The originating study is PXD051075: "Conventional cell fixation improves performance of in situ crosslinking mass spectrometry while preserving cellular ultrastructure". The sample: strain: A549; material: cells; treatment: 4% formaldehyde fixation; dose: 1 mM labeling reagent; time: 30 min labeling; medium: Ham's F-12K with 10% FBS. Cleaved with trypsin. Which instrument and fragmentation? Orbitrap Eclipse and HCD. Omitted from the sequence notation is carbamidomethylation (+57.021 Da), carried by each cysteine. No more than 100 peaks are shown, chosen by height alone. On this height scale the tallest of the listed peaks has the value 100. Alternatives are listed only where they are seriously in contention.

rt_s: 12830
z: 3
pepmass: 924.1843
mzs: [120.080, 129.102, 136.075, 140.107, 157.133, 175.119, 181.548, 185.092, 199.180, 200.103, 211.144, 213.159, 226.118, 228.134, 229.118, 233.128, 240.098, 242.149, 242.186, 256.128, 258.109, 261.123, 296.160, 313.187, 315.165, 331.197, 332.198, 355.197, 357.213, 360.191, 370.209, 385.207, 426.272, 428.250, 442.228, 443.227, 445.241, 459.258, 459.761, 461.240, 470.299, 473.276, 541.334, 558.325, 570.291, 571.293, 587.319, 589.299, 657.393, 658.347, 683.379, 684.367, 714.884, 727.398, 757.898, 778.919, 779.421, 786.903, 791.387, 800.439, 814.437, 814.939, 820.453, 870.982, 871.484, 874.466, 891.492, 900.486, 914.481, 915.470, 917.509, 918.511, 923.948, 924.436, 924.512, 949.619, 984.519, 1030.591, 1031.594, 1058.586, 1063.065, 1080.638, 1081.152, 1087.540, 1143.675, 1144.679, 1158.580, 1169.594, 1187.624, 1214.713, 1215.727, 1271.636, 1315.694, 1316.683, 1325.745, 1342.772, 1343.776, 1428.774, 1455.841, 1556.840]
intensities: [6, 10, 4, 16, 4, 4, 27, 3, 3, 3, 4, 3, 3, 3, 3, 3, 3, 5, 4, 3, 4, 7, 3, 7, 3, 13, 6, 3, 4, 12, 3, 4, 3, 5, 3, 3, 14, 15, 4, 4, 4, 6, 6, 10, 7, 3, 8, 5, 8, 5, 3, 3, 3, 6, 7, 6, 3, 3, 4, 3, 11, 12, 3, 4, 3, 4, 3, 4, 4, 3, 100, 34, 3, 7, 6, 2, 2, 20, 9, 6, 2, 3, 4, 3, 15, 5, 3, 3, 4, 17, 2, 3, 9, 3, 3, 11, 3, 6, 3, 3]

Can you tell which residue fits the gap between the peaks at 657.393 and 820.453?
The difference is 163.060, which corresponds to tyrosine (Y), residue mass 163.063.

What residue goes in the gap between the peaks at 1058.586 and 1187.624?
The residue matching the gap of 129.038 is glutamate (E), residue mass 129.043.

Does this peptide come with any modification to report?
Yes, the peptide has propionylation on K9.

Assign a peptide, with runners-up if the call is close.
LKDIAGEFK(+56.03)EQLQALIPYVLNPSK - strong

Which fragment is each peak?
331.197 -> y3; 445.241 -> y4; 558.325 -> y5; 657.393 -> y6; 820.453 -> y7; 917.509 -> y8; 459.258 -> y8 2+; 1030.591 -> y9; 1143.675 -> y10; 1214.713 -> y11; 1342.772 -> y12; 242.186 -> b2; 357.213 -> b3; 470.299 -> b4; 541.334 -> b5; 727.398 -> b7; 874.466 -> b8; 1058.586 -> b9; 1187.624 -> b10; 1315.694 -> b11; 658.347 -> b11 2+; 1428.774 -> b12; 714.884 -> b12 2+; 1556.840 -> b13; 778.919 -> b13 2+; 814.437 -> b14 2+; 870.982 -> b15 2+; 129.102 -> y1-H2O; 313.187 -> y3-H2O; 900.486 -> y8-NH3; 1325.745 -> y12-NH3; 355.197 -> b7-H2O 2+; 185.092 -> int PS; 200.103 -> int QA; 211.144 -> int IP; 213.159 -> int VL; 228.134 -> int LN; 229.118 -> int DI; 233.128 -> int PY-CO; 240.098 -> int EQ-H2O; 242.149 -> int QL; 258.109 -> int EQ; 261.123 -> int PY; 332.198 -> int FK(+56.03); 360.191 -> int PYV; 370.209 -> int QLQ; 426.272 -> int LQAL; 428.250 -> int KDIA; 442.228 -> int K(+56.03)EQ; 443.227 -> int EFK(+56.03)-H2O; 461.240 -> int EFK(+56.03); 473.276 -> int IPYV; 587.319 -> int PYVLN; 589.299 -> int FK(+56.03)EQ; 684.367 -> int PYVLNP; 120.080 -> imm F; 136.075 -> imm Y; 459.761 -> y8 2+ isotope; 779.421 -> b13 2+ isotope; 814.939 -> b14 2+ isotope; 871.484 -> b15 2+ isotope; 918.511 -> y8 isotope; 1031.594 -> y9 isotope; 1144.679 -> y10 isotope; 1343.776 -> y12 isotope

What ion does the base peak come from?
The identity of the m/z 917.509 peak is y8: the last 8 residues (PYVLNPSK), charge 1+.

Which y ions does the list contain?
y3, y4, y5, y6, y7, y8, y9, y10, y11 and y12.

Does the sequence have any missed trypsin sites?
No cut occurred after K2, so the count is 1.